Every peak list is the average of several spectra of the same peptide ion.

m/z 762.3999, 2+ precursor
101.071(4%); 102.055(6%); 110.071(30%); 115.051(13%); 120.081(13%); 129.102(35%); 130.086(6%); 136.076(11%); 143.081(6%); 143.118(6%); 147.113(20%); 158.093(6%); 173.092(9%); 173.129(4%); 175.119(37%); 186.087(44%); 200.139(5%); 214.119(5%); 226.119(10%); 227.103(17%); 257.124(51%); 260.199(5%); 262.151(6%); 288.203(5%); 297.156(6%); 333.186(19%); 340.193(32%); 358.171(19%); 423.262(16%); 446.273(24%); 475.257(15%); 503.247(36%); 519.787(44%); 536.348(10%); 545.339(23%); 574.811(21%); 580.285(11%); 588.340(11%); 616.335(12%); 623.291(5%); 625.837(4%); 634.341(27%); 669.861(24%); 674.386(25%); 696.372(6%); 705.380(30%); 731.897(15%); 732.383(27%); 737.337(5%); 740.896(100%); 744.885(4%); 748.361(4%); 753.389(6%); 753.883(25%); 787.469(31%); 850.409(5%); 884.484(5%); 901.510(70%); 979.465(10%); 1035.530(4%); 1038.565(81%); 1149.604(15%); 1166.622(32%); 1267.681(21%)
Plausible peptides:
1. [Carbamyl]-AAATQHNLEVLASR, near certain
PTMs: carbamylation on the N-terminus
Elemental formula: C63H106N22O22
Theoretical neutral mass: 1522.7852 Da
Intensity explained: 64%
Backbone bonds with an ion: 13 of 13
From protein: Coenzyme A biosynthesis bifunctional protein CoaBC (coaBC, P0ABQ0)
Residues: 131-144
Protein's organism: Escherichia coli
Order not fixed by the main ion series: none
Fragment matches: [(175.119, "y1"), (262.151, "y2"), (333.186, "y3"), (446.273, "y4"), (545.339, "y5"), (674.386, "y6"), (787.469, "y7"), (901.510, "y8"), (1038.565, "y9"), (519.787, "y9^2"), (1166.622, "y10"), (1267.681, "y11"), (634.341, "y11^2"), (669.861, "y12^2"), (705.380, "y13^2"), (115.051, "b1"), (186.087, "b2"), (257.124, "b3"), (358.171, "b4"), (623.291, "b6"), (737.337, "b7"), (850.409, "b8"), (979.465, "b9"), (884.484, "y8-NH3"), (1149.604, "y10-NH3"), (574.811, "y10-H2O^2"), (625.837, "y11-NH3^2"), (696.372, "y13-H2O^2"), (158.093, "a2"), (753.389, "p-H2O^2"), (753.883, "p-NH3^2"), (143.081, "int(AA)"), (173.092, "int(AT)"), (101.071, "immonium Q"), (102.055, "immonium E"), (110.071, "immonium H")]

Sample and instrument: Sample: Escherichia coli. Method used for fragmentation: HCD.